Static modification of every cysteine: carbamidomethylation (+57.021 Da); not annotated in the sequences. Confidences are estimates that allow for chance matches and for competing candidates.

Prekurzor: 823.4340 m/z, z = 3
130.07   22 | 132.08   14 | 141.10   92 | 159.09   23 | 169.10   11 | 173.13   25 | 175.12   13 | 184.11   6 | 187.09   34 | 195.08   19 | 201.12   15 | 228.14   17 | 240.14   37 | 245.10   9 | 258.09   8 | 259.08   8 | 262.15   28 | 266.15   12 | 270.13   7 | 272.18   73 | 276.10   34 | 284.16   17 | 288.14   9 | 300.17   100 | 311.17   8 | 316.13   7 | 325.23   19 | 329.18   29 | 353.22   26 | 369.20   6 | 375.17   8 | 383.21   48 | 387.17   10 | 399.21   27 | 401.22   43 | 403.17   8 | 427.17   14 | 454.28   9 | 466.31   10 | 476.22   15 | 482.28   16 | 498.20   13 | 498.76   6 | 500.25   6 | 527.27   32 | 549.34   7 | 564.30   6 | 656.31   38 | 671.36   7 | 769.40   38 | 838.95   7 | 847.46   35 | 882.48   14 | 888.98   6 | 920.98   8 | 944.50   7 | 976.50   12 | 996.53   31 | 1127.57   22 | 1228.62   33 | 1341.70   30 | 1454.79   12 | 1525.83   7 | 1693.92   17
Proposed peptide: LWTVQM[Oxidation]PAAILTMNLLEQHSR (99%)
Modifications: oxidation on M6
Monoisotopic mass: 2467.2716 Da
Mass error: +3.5 ppm
Cleavages seen: 17 of 20
Protein: BBSome complex member BBS1 (BBS1, Q8NFJ9)
Peak labels: b2 300.17, int PA-CO 141.10, a2 272.18, b3-H2O 383.21, b3 401.22, y6 769.40, y5 656.31, int PAA 240.14, y15^2 847.46, int QM[Oxidation] 276.10, y10 1228.62, y4 527.27, y8 996.53, y11 1341.70, int TVQ 329.18, y2 262.15, y3 399.21, int PAAI 353.22, int TV-CO 173.13, Imm-W 159.09, y9 1127.57, int VQ 228.14, y15 1693.92, b4-H2O 482.28, int TV 201.12, int TVQM[Oxidation] 476.22, y7 882.48, y1 175.12, y17-NH3^2 976.50, y12 1454.79, int PA 169.10, int PAAIL 466.31, int M[Oxidation]PAA 387.17, int WT 288.14, int M[Oxidation]P 245.10, int VQM[Oxidation] 375.17, y16^2 920.98, int TVQ-H2O 311.17, y15-NH3^2 838.95, int WT-H2O 270.13, y13 1525.83, int M[Oxidation]PA 316.13, y11^2 671.36, y8^2 498.76, y16-CH4SO^2 888.98

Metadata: Derived from Homo sapiens. Proteins were digested with trypsin. The data were collected using HCD fragmentation.